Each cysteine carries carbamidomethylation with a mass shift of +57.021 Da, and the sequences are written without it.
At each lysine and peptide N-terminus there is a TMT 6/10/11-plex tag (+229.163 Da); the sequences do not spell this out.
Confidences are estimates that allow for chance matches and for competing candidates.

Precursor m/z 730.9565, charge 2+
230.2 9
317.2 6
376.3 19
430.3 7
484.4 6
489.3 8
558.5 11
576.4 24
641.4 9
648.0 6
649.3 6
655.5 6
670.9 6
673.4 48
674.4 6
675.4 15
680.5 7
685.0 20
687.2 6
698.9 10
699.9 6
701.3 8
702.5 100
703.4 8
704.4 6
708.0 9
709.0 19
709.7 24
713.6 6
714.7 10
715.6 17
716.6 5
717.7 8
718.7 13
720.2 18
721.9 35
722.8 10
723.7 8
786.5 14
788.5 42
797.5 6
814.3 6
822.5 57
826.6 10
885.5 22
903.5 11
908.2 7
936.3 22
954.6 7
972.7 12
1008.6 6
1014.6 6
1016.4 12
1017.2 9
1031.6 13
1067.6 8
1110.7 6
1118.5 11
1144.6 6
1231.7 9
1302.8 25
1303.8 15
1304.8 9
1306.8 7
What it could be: {"SIQDLVSLK": "99%"}
Mods: only the fixed ones | Elemental formula: C60[13C]8H119N13[15N]2O19 | Precursor error: -2.1 ppm | Explained intensity: 36% | Protein: SEC63 homolog, protein translocation regulator (Sec63, A0A8I5ZYJ9) | Taxon: Rattus norvegicus | Measured neutral mass: 1459.898 Da
Fragment matches: b1 (317.2) | y1 (376.3) | b2 (430.3) | y2 (489.3) | b3 (558.5) | y3 (576.4) | b4-H2O (655.5) | b4 (673.4) | b4 iso1 (674.4) | y4 (675.4) | prec-H2O++ (721.9) | b5 (786.5) | y5 (788.5) | b6 (885.5) | y6 (903.5) | b7-H2O (954.6) | b7 (972.7) | y7-NH3 (1014.6) | y7 (1031.6) | b8-H2O (1067.6) | y8 (1144.6)

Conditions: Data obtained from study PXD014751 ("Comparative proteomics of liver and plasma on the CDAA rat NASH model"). The biological source of the sample is Rattus norvegicus. Experimental condition: strain: Han Wistar (RjHan:WI); time: 12 weeks on diet; diet: CDAA and CSAA animals mixed in one TMT plex. Proteolytic enzyme: trypsin. Acquired on Orbitrap Fusion Lumos with CID. Expect fragment mass errors of up to 0.5 m/z.